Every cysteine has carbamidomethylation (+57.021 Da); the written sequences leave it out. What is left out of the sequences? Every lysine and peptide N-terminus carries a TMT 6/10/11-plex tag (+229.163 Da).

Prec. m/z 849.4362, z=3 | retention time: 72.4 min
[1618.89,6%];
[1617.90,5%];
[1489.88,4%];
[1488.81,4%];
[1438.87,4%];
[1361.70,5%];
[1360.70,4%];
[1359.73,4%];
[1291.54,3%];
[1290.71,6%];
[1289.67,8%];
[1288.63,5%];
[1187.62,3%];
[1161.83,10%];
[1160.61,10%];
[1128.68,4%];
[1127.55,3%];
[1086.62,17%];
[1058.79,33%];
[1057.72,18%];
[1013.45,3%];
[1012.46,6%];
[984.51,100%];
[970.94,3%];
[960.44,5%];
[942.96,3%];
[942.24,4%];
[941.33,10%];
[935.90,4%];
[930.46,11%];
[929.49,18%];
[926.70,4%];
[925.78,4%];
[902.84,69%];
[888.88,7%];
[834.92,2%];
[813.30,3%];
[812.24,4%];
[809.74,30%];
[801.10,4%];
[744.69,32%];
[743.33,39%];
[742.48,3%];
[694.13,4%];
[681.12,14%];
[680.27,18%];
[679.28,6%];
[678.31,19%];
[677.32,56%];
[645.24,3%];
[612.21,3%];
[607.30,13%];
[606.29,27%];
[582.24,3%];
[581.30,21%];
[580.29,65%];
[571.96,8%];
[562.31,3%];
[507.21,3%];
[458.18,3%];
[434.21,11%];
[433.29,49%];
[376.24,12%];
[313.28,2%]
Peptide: NYVAPADSIQAEEWYFGK
Confidence in the match: 0.99
Modified residues: only the fixed ones
Calculated monoisotopic mass: 2545.2895 Da
Source protein: Tyrosine-protein kinase Yes (YES1, P07947)
Taxon: Homo sapiens
Neutral mass: 2545.287 Da
Specificity: one end was not made by the enzyme
Order taken from the database: N1-Y2, P5-D7, S8-I9
Labelled peaks:
b14++ 902.84
y3+ 580.29
b4+ 677.32
y2+ 433.29
y4+ 743.33
b12++ 744.69
b13++ 809.74
b3+ 606.29
y3+ isotope 581.30
b4+ isotope 678.31
b16++ 1057.72
y5+ 929.49
b11++ 680.27
b3+ isotope 607.30
y1+ 376.24
y2+ isotope 434.21
y5+ isotope 930.46
b9+ 1160.61
b9-H2O++ 571.96
b13+ isotope 1618.89
b13+ 1617.90
b10+ 1288.63
b7+ 960.44
b11+ isotope 1360.70
b11+ 1359.73
b12+ isotope 1489.88
y14++ 935.90
b12+ 1488.81
y7+ 1187.62
y3-H2O+ 562.31
y15++ 970.94
b2+ 507.21

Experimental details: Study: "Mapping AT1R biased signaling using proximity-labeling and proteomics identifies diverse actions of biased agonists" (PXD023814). The sample was prepared from Homo sapiens. Sample conditions: material: cells (streptavidin-enriched proximity-labeled proteins); genotype: doxycycline-inducible AT1R-APEX overexpression; extract: biotin-streptavidin enrichment; method: TMT multiplexed labeling, Orbitrap. Enzyme: trypsin. Peptides were fragmented with CID. The fragment scans are low resolution (about ±0.5 m/z).